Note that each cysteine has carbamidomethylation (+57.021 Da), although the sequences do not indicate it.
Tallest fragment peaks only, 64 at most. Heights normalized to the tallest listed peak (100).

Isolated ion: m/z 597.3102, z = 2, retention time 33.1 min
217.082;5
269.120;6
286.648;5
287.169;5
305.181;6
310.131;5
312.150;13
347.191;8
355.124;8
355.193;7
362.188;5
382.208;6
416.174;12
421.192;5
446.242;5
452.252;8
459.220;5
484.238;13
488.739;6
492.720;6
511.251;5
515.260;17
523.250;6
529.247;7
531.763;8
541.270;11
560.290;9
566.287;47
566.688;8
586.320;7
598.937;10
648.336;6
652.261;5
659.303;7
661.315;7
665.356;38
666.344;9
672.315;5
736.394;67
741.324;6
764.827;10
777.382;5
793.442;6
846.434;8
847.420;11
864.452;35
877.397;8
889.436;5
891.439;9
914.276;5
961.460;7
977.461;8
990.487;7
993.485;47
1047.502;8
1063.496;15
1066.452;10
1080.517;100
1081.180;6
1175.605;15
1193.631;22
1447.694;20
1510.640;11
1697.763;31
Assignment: ISEQAVNFTGK
Certainty: confident
Alternative assignments: none
Mods: none; Elemental formula: C52H84N14O18; Monoisotopic mass: 1192.6088 Da; Error: -2.5 ppm; Intensity explained: 56%; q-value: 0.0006
Interpreted peaks: 217.082 (internal SE), 287.169 (y(3)-H2O), 305.181 (y(3)), 312.150 (b(3)-H2O), 416.174 (internal SEQA), 452.252 (y(4)), 488.739 (y(9)-NH3(2+)), 511.251 (b(5)-H2O), 531.763 (y(10)-H2O(2+)), 566.287 (y(5)), 648.336 (y(6)-NH3), 665.356 (y(6)), 736.394 (y(7)), 846.434 (y(8)-H2O), 847.420 (y(8)-NH3), 864.452 (y(8)), 889.436 (b(8)), 990.487 (b(9)), 993.485 (y(9)), 1047.502 (b(10)), 1063.496 (y(10)-NH3), 1080.517 (y(10))

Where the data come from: Proteolytic enzyme: trypsin. Mass spectrometer used: timsTOF Pro.